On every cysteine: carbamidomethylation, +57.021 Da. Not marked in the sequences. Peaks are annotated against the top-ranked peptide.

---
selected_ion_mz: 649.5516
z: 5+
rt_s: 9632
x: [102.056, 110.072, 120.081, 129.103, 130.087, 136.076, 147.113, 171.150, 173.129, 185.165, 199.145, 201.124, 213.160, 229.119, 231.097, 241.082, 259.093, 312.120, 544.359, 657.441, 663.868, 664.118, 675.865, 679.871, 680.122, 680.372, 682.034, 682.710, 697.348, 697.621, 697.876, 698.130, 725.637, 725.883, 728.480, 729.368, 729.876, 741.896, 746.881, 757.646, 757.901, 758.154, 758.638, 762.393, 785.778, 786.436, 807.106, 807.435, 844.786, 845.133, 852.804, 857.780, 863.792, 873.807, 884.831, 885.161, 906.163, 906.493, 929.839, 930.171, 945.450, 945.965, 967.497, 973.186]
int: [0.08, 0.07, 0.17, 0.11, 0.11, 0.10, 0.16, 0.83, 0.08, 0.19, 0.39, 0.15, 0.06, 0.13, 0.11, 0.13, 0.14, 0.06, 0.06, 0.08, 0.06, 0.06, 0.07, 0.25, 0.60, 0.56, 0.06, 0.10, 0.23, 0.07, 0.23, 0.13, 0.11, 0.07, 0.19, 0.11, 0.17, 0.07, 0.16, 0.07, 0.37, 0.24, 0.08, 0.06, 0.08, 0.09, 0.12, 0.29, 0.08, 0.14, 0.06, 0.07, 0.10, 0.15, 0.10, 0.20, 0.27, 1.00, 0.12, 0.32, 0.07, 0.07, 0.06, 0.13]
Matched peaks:
y1	147.113
y5	544.359
y6	657.441
y7	728.480
y13++	680.372
y19+++	682.034
y22+++	807.106
y23+++	844.786
y24+++	873.807
y25+++	906.163
y26+++	929.839
b2	199.145
y1-H2O	129.103
y1-NH3	130.087
b8-H2O	807.435
a2	171.150
immonium E	102.056
immonium F	120.081
y26+++ isotope	930.171
Ranking:
1. VVEEAPSIFLDAETRRAM(ox)GEQAVALARAVK, highly likely
Modified residues: oxidation on M18
Chemical formula: C140H235N41O45S
Monoisotopic mass: 3242.7081 Da
Intensity explained: 38%
Protein: Propionyl-CoA carboxylase alpha chain, mitochondrial (PCCA, P05165)
Residues: 299-328
Order taken from the database: F9-D11, A12-A17, M18-V23, A26-V29

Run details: Sample species: Homo sapiens. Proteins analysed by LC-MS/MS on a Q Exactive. The protease here was trypsin. Method used for fragmentation: HCD.